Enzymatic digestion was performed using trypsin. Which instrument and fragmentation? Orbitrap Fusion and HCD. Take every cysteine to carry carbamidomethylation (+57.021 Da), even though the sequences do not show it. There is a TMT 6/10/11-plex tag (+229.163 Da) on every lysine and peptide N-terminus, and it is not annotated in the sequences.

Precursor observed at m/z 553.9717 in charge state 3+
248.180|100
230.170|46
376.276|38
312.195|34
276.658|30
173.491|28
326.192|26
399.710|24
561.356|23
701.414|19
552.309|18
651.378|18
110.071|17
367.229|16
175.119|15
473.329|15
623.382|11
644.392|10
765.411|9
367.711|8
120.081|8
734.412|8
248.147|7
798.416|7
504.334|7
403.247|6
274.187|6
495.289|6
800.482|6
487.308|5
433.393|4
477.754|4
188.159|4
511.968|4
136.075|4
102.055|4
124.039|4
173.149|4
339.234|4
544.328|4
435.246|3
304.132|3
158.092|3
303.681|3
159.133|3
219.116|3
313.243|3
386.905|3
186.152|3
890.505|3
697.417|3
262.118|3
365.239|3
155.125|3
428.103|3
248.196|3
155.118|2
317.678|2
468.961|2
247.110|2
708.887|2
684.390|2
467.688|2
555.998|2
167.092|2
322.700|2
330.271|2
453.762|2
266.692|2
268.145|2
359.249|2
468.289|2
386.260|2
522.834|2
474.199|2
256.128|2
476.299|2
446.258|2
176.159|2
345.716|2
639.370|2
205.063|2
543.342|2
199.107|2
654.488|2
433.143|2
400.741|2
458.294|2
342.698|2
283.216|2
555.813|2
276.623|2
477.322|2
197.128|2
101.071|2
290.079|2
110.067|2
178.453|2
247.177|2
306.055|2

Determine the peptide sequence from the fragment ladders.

Precursor: m/z 553.9717; charge: 3+; neutral mass: 1658.893 Da.

Starting from water plus a proton (19.018), the y series reads from the C-terminus:
y1 376.276: +357.258 = K(+229.16)
y2 504.334: +128.058 = Q
y3 561.356: +57.022 = G
Going from the last y ion to the whole peptide (MH+): 1098.54 = a stretch of undetermined residues

b series, reading in from the N-terminus, initial value a proton (1.007):
b1 367.229: +366.222 = H with the terminal +229.16
b2 495.289: +128.060 = Q
b3 552.309: +57.020 = G
b4 651.378: +99.069 = V
b5 798.416: +147.038 = M(+15.99)

Across the two ladders, b 798.416 to the complement of y 561.356: 301.14 = a stretch of undetermined residues

Combined: HQGVM(ox)[301.14]GQK. These steps give only the mass of each gap.

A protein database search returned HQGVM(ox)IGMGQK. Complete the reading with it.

301.14 Da is IGM, whose residues add up to 301.146.
Whole peptide: calculated 1658.900 Da, measured 1658.893.

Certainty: highly likely, 90%
Not ruled out: HQGVMIGM(ox)GQK - less likely, 10%
Fragment assignments for the leading candidate: intact tag at 230.170, y1 at 376.276, b3(2+) at 276.658, b4(2+) at 326.192, b5(2+) at 399.710, y3 at 561.356, b3 at 552.309, b4 at 651.378, imm H at 110.071, b1 at 367.229, a4 at 623.382, b5-CH4SO at 734.412, b2(2+) at 248.147, b5 at 798.416, y2 at 504.334, b2 at 495.289, y2-NH3 at 487.308, a1 at 339.234, y3-NH3 at 544.328, internal GVM(ox) at 304.132, b4-NH3(2+) at 317.678, b3-NH3(2+) at 268.145, y1-NH3 at 359.249, y3-H2O at 543.342, imm Q at 101.071